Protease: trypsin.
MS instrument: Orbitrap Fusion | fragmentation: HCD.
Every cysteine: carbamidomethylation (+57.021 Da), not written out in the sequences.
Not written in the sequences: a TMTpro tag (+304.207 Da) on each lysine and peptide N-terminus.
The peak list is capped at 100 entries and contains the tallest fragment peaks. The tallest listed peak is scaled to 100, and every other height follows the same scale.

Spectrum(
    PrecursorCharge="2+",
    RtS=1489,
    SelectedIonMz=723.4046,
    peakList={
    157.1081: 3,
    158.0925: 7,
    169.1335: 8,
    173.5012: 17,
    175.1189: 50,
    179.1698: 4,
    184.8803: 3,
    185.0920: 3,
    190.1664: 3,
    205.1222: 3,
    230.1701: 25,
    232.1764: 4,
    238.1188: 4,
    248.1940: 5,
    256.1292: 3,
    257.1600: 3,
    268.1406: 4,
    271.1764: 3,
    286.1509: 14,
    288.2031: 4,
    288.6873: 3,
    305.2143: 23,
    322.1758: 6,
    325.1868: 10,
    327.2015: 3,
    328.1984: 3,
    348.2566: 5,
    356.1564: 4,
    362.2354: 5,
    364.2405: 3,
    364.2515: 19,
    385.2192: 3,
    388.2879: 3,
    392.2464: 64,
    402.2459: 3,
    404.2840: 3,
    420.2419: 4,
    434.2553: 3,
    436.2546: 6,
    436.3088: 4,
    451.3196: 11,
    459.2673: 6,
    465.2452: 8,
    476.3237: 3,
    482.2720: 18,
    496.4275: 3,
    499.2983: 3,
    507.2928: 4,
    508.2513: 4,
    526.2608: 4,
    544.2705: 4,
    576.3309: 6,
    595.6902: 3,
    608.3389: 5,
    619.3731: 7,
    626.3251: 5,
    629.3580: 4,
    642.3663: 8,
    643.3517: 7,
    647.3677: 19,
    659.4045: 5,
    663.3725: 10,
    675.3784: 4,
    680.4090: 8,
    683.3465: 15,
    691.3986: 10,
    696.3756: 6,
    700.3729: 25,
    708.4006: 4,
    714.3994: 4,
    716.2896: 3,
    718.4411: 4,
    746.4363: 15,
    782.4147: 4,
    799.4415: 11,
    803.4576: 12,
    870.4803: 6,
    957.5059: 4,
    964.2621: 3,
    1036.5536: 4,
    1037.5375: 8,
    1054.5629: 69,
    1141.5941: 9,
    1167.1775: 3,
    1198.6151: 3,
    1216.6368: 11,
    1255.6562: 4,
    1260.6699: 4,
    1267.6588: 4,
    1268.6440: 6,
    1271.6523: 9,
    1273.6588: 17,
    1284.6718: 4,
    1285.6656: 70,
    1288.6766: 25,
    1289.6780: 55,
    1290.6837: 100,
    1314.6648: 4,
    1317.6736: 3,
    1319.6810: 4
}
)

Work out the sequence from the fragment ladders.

The precursor ion (m/z 723.4046, charge 2+) has a neutral mass of 1444.795 Da.

y fragments, read from the C-terminus, starting with one water and one proton (19.018):
y1 175.1189: +156.1011 = R
y2 288.2031: +113.0842 = L/I
y 402.2459: +114.0428 = perhaps N, or G + G
y 459.2673: +57.0214 = G
y 643.3517: +184.0844 = maybe P + S; order not shown
y 700.3729: +57.0212 = G
y 799.4415: +99.0686 = V
y 870.4803: +71.0388 = A
y 957.5059: +87.0256 = S
y 1054.5629: +97.0570 = P
From the final y ion to the whole peptide (MH+): 391.24 = S with the terminal +304.21

With a proton (1.007) as the starting point, the b ladder from the N-terminus reads:
b1 392.2464: +391.2391 = S with the terminal +304.21
b3 576.3309: +184.0845 = maybe P + S; order not shown
b4 647.3677: +71.0368 = A
b5 746.4363: +99.0686 = V
b6 803.4576: +57.0213 = G

Together the steps give SPSAVG(184.0844 Da)G(114.0428 Da)LR, with each open stretch written as its mass. L stands for leucine or isoleucine, which have the same mass.

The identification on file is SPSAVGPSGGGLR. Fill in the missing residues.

Gap 184.0844 -> PS (184.085)
Gap 114.0428 -> GG (114.043)
The peptide's calculated mass is 1444.796 Da.

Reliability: 99%
What each peak is:
157.1081  y1-H2O
158.0925  y1-NH3
175.1189  y1
238.1188  int PSA-H2O
256.1292  int PSA
271.1764  y2-NH3
288.2031  y2
305.2143  tag ion
322.1758  y7^2
325.1868  int AVGP
328.1984  y3-NH3
356.1564  int PSGGG
364.2515  a1
385.2192  y4-NH3
392.2464  b1
402.2459  y4
459.2673  y5
576.3309  b3
619.3731  a4
626.3251  y7-NH3
629.3580  b4-H2O
643.3517  y7
647.3677  b4
683.3465  y8-NH3
700.3729  y8
714.3994  parent-H2O^2
718.4411  a5
746.4363  b5
782.4147  y9-NH3
799.4415  y9
803.4576  b6
870.4803  y10
957.5059  y11
1036.5536  y12-H2O
1037.5375  y12-NH3
1054.5629  y12